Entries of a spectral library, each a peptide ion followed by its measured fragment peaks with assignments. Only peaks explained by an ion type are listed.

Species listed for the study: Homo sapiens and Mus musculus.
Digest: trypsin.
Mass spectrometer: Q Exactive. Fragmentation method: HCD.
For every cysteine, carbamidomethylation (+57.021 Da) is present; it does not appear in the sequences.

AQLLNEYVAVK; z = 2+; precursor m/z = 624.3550
101.071 15 imm. Q
102.055 18 imm. E
129.102 37 y1-H2O
130.086 17 y1-NH3
136.076 50 imm. Y
147.113 28 y1
183.077 35 b2-NH3
200.103 100 b2
246.181 8 y2
313.187 28 b3
317.218 16 y3
407.157 6 internal-NEY
416.288 8 y4
579.354 7 y5
708.389 7 y6
822.435 28 y7
935.522 24 y8
1048.604 31 y9
Match confidence: high, 99%

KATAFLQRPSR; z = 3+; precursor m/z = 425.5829
101.071 13 imm. Q
101.108 7 a1
112.087 7 imm. R-NH3
120.081 19 imm. F
175.119 24 y1
183.113 9 b2-NH3
359.205 7 y3
419.908 23 precursor-NH3+++
452.260 8 y7++
487.780 18 y8++
498.274 4 y4-NH3
538.305 62 y9++
564.817 8 y10-H2O++
573.823 100 y10++
626.335 6 y5-NH3
632.371 7 b6
Match confidence: high, 99%